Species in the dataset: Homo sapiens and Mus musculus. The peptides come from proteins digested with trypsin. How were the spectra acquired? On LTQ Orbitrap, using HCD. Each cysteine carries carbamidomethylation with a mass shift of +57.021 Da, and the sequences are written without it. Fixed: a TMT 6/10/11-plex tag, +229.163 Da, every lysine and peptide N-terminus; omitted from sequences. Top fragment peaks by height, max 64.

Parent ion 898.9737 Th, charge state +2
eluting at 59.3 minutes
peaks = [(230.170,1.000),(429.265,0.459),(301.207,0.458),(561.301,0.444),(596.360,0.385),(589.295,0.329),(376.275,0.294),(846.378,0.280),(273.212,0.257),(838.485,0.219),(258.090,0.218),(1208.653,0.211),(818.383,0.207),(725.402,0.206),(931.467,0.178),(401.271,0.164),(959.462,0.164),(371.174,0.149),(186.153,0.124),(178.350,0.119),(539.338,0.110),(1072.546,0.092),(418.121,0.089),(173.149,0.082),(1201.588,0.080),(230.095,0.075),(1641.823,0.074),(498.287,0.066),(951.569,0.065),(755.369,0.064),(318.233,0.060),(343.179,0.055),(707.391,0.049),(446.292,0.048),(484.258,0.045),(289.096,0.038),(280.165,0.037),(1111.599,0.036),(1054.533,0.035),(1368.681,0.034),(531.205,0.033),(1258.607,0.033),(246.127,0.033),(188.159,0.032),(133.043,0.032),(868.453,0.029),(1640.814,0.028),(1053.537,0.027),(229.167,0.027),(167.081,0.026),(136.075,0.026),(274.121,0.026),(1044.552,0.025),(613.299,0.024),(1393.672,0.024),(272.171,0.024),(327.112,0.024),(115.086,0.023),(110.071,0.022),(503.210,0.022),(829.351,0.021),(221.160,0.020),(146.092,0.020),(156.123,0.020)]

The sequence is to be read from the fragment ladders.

The precursor's neutral mass is 1795.933 Da, given m/z 898.9737 and charge 2+.

y series | from C-terminus | start H2O + H+ (19.018):
y1 376.275: +357.257 = K(+229.16)
y2 539.338: +163.063 = Y
y3 596.360: +57.022 = G
y4 725.402: +129.042 = E
y5 838.485: +113.083 = L/I
y6 951.569: +113.084 = L/I
y7 1111.599: +160.030 = C(+57.02)
y8 1208.653: +97.054 = P
y9 1368.681: +160.028 = C(+57.02)
Whole peptide (MH+) minus the last y ion: 428.26 = tentatively A + Q, after taking off the terminal +229.16, order unknown

b ions: N-terminus first, starting mass one proton (1.007):
b1 301.207: +300.200 = A with the terminal +229.16
b2 429.265: +128.058 = Q
b3 589.295: +160.030 = C(+57.02)
b5 846.378: +257.083 = tentatively C(+57.02) + P, or E + Q, order unknown
b6 959.462: +113.084 = L/I
b7 1072.546: +113.084 = L/I
b8 1201.588: +129.042 = E
b9 1258.607: +57.019 = G
The gap from the last b ion to the whole peptide (MH+, less water) is 520.32, which corresponds to tentatively K(+229.16) + Y, order unknown

We match the spectrum to AQCPCILEGYK, calculated mass 1795.937 Da. The steps do not tell L from I, so the letters chosen there are not shown by the ladders.

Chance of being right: 99%
Assigned peaks: {"intact tag": 230.170, "b2": 429.265, "b1": 301.207, "a3": 561.301, "y3": 596.360, "b3": 589.295, "y1": 376.275, "b5": 846.378, "a1": 273.212, "y5": 838.485, "internal-CP": 258.090, "y8": 1208.653, "a5": 818.383, "y4": 725.402, "a6": 931.467, "a2": 401.271, "b6": 959.462, "internal-PCI": 371.174, "y2": 539.338, "b7": 1072.546, "internal-CPC": 418.121, "b8": 1201.588, "internal-CP-CO": 230.095, "y6": 951.569, "y4-H2O": 707.391, "internal-PCIL": 484.258, "internal-QC": 289.096, "y7": 1111.599, "b7-H2O": 1054.533, "y9": 1368.681, "internal-CPCI": 531.205, "b9": 1258.607, "internal-CI-CO": 246.127, "imm. C(cam)": 133.043, "imm. Y": 136.075, "internal-CI": 274.121, "a7": 1044.552, "internal-PCILE": 613.299, "b5-NH3": 829.351}